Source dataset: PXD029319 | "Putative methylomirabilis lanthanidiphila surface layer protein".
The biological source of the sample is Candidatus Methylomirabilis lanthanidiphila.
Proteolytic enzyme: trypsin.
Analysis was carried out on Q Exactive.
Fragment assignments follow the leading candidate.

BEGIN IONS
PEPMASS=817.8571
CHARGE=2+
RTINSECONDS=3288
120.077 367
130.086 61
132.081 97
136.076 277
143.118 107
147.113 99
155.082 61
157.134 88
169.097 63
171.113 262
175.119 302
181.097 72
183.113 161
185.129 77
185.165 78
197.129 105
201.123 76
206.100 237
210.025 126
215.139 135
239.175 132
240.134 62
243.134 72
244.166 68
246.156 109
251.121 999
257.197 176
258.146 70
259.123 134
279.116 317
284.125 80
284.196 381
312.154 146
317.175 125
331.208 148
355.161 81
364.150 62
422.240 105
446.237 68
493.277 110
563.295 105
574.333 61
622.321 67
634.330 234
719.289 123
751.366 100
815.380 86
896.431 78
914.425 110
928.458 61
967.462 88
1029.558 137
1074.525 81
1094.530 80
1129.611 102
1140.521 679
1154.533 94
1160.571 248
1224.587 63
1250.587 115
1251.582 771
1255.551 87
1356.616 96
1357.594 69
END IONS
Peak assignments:
y1 147.113
y3 422.240
y4 493.277
y5 622.321
y6 751.366
y7 914.425
y9 1140.521
y10 1255.551
b2 279.116
y1-NH3 130.086
y2-NH3 258.146
a2 251.121
internal FTD 364.150
internal PT(fo)YEEA 719.289
imm(Y) 136.076
Match: MFTDPT(fo)YEEAFQK
Match confidence: fairly confident, 85%
Runners-up: something unlisted - doubtful, 15%
Formula: C74H103N15O25S | Calculated monoisotopic mass: 1633.6970 Da | Error: +1.6 ppm | Share of listed intensity explained: 33% | Backbone bonds with an ion: 9 of 12 | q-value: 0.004 | Precursor neutral mass: 1633.700 Da | Stretches of unproven order: M1-F2, P5-T6, F11-Q12